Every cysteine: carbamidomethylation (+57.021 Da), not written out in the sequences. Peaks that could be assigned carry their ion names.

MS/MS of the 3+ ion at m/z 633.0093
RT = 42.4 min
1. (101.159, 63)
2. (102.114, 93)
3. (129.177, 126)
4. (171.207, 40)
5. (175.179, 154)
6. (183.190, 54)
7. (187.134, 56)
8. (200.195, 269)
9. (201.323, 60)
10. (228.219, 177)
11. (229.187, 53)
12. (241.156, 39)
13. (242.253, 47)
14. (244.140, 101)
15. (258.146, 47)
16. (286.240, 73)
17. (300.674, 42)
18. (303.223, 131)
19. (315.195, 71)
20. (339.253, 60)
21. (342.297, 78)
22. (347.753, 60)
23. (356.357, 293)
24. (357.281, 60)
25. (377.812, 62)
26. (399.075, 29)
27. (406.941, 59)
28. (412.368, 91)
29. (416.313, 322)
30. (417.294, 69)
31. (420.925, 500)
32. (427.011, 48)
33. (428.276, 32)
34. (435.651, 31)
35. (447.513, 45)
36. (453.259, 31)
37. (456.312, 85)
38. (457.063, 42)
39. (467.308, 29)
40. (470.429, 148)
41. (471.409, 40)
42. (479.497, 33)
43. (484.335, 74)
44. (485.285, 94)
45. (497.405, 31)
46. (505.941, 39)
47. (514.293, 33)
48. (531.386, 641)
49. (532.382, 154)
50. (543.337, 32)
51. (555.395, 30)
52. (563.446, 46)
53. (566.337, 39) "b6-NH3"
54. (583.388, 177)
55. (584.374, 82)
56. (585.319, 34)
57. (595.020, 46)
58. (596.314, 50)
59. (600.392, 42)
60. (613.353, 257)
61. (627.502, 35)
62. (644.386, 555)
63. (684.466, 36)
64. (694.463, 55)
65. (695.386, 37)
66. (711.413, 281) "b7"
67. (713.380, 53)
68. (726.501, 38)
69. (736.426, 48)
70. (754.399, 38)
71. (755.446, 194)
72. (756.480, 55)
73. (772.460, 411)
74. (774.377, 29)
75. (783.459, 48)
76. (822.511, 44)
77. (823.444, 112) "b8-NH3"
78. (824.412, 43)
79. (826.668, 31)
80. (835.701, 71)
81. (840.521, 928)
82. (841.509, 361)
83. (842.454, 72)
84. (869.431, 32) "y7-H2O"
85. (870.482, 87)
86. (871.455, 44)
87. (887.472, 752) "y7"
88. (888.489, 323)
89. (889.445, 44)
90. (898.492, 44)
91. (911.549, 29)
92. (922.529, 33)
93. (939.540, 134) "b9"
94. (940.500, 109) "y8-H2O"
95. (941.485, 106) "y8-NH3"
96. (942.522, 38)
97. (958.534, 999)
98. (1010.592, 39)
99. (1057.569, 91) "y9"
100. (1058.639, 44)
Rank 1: NLKGGLQEVADQLDLQR
Chance of being right: 90%
Lower-ranked matches: none
Elemental formula: C80H137N25O28
Theoretical neutral mass: 1896.0065 Da
Bonds covered: 4 of 16

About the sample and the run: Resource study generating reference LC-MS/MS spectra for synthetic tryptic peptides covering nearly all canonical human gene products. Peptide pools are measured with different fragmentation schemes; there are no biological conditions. These are HCD spectra. Source: synthetic peptides.